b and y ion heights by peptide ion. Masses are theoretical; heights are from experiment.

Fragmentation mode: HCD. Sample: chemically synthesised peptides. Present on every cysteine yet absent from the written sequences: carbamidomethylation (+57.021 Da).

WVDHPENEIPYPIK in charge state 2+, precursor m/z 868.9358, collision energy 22
147.11	27	y1
357.25	78	y3
538.24	84	b4
617.37	86	y5
668.85	70	y11++
726.36	68	y12++
730.45	12	y6
1007.42	15	b8
1120.51	77	b9
1199.63	100	y10
1380.62	34	b11

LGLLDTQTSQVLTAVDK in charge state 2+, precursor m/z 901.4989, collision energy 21
147.11	12	y1
262.14	41	y2
284.20	51	b3
361.21	29	y3
397.28	23	b4
432.25	41	y4
512.31	50	b5
533.29	51	y5
613.36	17	b6
646.38	48	y6
741.41	29	b7
745.45	16	y7
759.90	42	y14++
816.45	34	y15++
842.46	14	b8
844.96	13	y16++
873.50	19	y8
929.49	12	b9
960.54	51	y9
1057.55	14	b10
1061.58	90	y10
1156.62	27	b11
1189.64	53	y11
1269.70	28	b12
1290.69	71	y12
1370.75	21	b13
1405.72	100	y13
1441.79	12	b14
1518.80	11	y14
1540.86	16	b15
1655.89	11	b16

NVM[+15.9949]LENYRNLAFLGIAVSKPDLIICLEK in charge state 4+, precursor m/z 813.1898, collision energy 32
147.11	23	y1
214.12	49	b2
276.16	15	y2
361.15	40	b3
389.24	12	y3
474.24	8	b4
549.27	29	y4
550.80	9	y9++
575.77	26	b9++
614.85	10	y10++
632.31	19	b10++
658.37	9	y11++
662.35	16	y5
667.83	18	b11++
707.90	15	y12++
743.42	32	y13++
775.44	13	y6
799.96	13	y14++
826.42	8	b14++
828.47	50	y15++
885.02	20	y16++
888.52	12	y7
926.17	17	y24+++
954.51	7	b25+++
958.55	17	y17++
963.87	16	y25+++
994.07	10	y18++
1012.88	22	y26+++
1100.60	100	y9
1228.70	13	y10
1315.73	30	y11
1334.65	8	b11
1485.83	9	y13

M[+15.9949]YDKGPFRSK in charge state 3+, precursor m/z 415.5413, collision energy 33
147.11	13	y1
234.14	8	y2
317.69	27	y5++
346.20	30	y6++
390.25	16	y3
410.25	26	y7++
467.76	23	y8++
537.31	50	y4
549.29	15	y9++
634.37	58	y5
691.39	100	y6
819.48	9	y7
934.51	3	y8

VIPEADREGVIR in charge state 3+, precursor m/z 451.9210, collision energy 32
175.12	35	y1
213.16	6	b2
288.20	2	y2
365.22	12	y6++
387.27	1	y3
422.74	2	y7++
444.29	4	y4
458.25	30	y8++
484.25	1	b9++
522.78	38	y9++
571.30	100	y10++
573.34	4	y5
627.84	1	y11++
967.48	3	b9

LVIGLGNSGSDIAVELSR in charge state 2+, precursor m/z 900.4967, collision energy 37
175.12	40	y1
213.16	95	b2
262.15	19	y2
326.24	15	b3
375.24	31	y3
383.27	23	b4
504.28	38	y4
603.35	21	y5
674.38	42	y6
787.47	65	y7
902.49	18	y8
989.53	25	y9
1046.55	55	y10
1133.58	34	y11
1247.62	29	y12
1304.64	100	y13
1417.73	20	y14
1474.75	44	y15

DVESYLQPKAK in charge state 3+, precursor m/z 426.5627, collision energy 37
147.11	17	y1
215.10	22	b2
218.15	35	y2
222.15	1	y4++
342.72	1	y6++
346.24	17	y3
431.18	1	b4
443.30	100	y4
571.36	6	y5
684.44	16	y6
847.50	5	y7
934.54	1	y8

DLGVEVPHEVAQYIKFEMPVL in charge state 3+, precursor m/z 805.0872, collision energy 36
132.10	39	y1
229.12	59	b2
231.17	8	y2
286.14	100	b3
328.22	58	y3
385.21	28	b4
459.26	11	y4
514.25	22	b5
573.79	1	b11++
613.32	11	b6
637.82	3	b12++
710.37	1	b7
719.35	4	b13++
735.37	1	y6
775.90	1	b14++
847.43	7	b8
852.44	2	y14++
863.47	7	y7
900.97	7	y15++
913.48	5	b16++
950.51	2	y16++
976.47	5	b9
978.00	18	b17++
1015.03	1	y17++
1043.52	8	b18++
1075.54	5	b10
1093.07	4	y19++
1139.62	1	y9
1141.58	1	b20++
1146.58	5	b11
1274.64	6	b12
1437.70	3	b13
1550.78	2	b14

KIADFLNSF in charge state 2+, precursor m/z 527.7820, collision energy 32
166.09	100	y1
242.19	6	b2
253.12	77	y2
313.22	15	b3
367.16	6	y3
428.25	20	b4
575.32	56	b5
688.40	45	b6
802.45	38	b7
889.48	15	b8

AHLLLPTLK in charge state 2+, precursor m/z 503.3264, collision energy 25
147.11	8	y1
209.10	100	b2
260.20	4	y2
322.19	43	b3
323.21	1	b6++
361.24	1	y3
373.73	1	b7++
399.28	1	y7++
435.27	11	b4
458.30	25	y4
467.81	42	y8++
548.36	12	b5
571.38	14	y5
645.41	1	b6
684.47	37	y6
746.46	3	b7
797.55	71	y7
859.54	3	b8
934.61	1	y8